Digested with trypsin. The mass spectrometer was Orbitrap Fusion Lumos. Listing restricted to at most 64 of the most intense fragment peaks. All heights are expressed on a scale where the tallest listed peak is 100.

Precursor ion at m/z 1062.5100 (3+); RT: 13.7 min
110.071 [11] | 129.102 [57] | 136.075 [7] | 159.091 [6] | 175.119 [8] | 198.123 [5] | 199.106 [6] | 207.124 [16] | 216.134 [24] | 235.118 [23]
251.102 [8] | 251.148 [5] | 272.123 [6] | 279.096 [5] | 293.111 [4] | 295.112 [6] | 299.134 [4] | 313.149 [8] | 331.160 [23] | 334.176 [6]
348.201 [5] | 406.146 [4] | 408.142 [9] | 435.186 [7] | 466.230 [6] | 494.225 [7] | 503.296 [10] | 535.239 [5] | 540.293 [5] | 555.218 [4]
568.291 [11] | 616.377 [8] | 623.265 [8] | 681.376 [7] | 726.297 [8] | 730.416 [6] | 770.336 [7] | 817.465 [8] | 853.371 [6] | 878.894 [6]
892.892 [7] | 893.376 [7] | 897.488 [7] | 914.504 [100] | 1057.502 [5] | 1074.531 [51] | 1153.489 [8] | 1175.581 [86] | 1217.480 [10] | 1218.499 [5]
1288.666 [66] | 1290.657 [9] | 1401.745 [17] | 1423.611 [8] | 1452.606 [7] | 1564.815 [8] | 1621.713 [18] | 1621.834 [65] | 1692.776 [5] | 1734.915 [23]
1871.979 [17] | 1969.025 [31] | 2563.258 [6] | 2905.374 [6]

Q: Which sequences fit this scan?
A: SKDYEFM(+15.99)WNPHLGYILTC(+57.02)PSNLGTGLR (confidence 98%)

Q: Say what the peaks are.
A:
| m/z | ion |
|---|---|
| 175.119 | y1 |
| 503.296 | y5 |
| 616.377 | y6 |
| 730.416 | y7 |
| 914.504 | y9 |
| 1074.531 | y10 |
| 1175.581 | y11 |
| 1288.666 | y12 |
| 1401.745 | y13 |
| 1564.815 | y14 |
| 1621.834 | y15 |
| 1734.915 | y16 |
| 1871.979 | y17 |
| 1969.025 | y18 |
| 2563.258 | y22 |
| 216.134 | b2 |
| 331.160 | b3 |
| 494.225 | b4 |
| 623.265 | b5 |
| 770.336 | b6 |
| 1217.480 | b9 |
| 726.297 | b11^2 |
| 1621.713 | b13 |
| 892.892 | b14^2 |
| 897.488 | y9-NH3 |
| 1057.502 | y10-NH3 |
| 198.123 | b2-H2O |
| 199.106 | b2-NH3 |
| 313.149 | b3-H2O |
| 853.371 | b7-CH4SO |
| 1153.489 | b9-CH4SO |
| 466.230 | a4 |
| 207.124 | int PH-CO |
| 235.118 | int PH |
| 251.102 | int DY-CO |
| 251.148 | int HL |
| 279.096 | int DY |
| 293.111 | int YE |
| 295.112 | int FM(+15.99) |
| 299.134 | int PSN |
| 334.176 | int LGY |
| 348.201 | int PHL |
| 408.142 | int DYE |
| 535.239 | int WNPH |
| 568.291 | int PHLGY |
| 110.071 | immonium H |
| 136.075 | immonium Y |
| 159.091 | immonium W |

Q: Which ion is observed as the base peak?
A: Ion: y9. m/z: 914.504. Corresponds to the last 9 residues (PSNLGTGLR), charge 1+.

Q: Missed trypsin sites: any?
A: Yes, 1: after K2.

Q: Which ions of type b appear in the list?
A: b2, b3, b4, b5, b6, b9, b11, b13 and b14.